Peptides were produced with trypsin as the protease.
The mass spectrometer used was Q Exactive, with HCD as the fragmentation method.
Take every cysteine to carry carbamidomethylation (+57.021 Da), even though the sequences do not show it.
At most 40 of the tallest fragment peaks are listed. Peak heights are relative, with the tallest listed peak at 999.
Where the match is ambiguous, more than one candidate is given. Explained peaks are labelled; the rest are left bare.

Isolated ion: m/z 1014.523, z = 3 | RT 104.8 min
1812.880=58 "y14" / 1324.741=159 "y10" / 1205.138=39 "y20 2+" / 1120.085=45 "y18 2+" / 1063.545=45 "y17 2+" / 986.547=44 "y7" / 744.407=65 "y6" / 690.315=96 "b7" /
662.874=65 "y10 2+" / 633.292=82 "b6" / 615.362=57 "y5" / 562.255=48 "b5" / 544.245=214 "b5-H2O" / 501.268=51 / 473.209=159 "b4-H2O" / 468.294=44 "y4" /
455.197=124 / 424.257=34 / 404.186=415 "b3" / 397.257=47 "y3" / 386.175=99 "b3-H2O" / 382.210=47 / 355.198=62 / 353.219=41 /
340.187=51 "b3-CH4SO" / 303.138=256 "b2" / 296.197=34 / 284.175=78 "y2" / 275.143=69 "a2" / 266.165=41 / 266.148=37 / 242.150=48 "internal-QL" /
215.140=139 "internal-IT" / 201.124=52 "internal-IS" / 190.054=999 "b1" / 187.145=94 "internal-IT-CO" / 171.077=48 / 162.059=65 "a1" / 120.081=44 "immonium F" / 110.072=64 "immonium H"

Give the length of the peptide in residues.
26 amino acid residues.

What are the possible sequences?
(ac)-M(ox)ITSAAGIISLLDEDEPQLK(gg)EFALHK
Estimated confidence: high, 99%